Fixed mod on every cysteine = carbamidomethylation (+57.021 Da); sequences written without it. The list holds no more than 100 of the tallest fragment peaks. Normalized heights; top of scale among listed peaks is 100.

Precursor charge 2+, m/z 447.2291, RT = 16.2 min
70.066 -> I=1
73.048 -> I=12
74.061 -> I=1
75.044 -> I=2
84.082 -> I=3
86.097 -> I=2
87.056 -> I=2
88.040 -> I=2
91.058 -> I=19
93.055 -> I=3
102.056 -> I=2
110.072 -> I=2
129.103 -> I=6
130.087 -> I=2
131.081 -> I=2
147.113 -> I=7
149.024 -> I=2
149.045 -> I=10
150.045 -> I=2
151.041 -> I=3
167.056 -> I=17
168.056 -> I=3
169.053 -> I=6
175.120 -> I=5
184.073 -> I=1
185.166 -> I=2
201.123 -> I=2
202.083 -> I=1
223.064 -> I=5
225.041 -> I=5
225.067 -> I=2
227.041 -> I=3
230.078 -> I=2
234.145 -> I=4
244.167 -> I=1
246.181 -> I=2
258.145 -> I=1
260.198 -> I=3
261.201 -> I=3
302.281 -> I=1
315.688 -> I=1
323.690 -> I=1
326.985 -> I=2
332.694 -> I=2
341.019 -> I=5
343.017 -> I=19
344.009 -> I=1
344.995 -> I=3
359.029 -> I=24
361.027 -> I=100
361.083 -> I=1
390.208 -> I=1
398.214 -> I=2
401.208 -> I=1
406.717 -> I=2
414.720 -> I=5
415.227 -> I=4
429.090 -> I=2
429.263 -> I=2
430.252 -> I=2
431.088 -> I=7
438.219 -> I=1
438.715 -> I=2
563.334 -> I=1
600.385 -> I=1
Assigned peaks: imm. T at 74.061, imm. K-NH3 at 84.082, imm. L/I at 86.097, a1 at 87.056, imm. D at 88.040, y1-H2O at 129.103, y1-NH3 at 130.087, y1 at 147.113, a2 at 202.083, b2 at 230.078, y5-H2O²⁺ at 323.690, y5²⁺ at 332.694, y6²⁺ at 390.208, prec-CH4SO²⁺ at 415.227, prec-H2O²⁺ at 438.219, prec-NH3²⁺ at 438.715, y4 at 563.334, y5-CH4SO at 600.385
Putative peptide: NDTM[+15.9949]IRK [good, 90%]
Modifications: oxidation on M4; Backbone bonds with an ion: 4 of 6; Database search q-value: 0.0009; From protein: Mago nashi (MGO, D7FPG1); Taxon: Ectocarpus siliculosus; Neutral mass: 892.444 Da; Order not fixed by the main ion series: M4-R6

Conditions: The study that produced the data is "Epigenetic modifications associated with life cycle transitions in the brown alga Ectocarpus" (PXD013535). Species: Ectocarpus siliculosus. Sample conditions: strain: Ec32; material: histones from isolated nuclei; extract: acid-extracted histones, SDS-PAGE gel band, protease digest. Proteolytic enzyme: trypsin. Instrument = Q Exactive HF-X; fragmentation = HCD.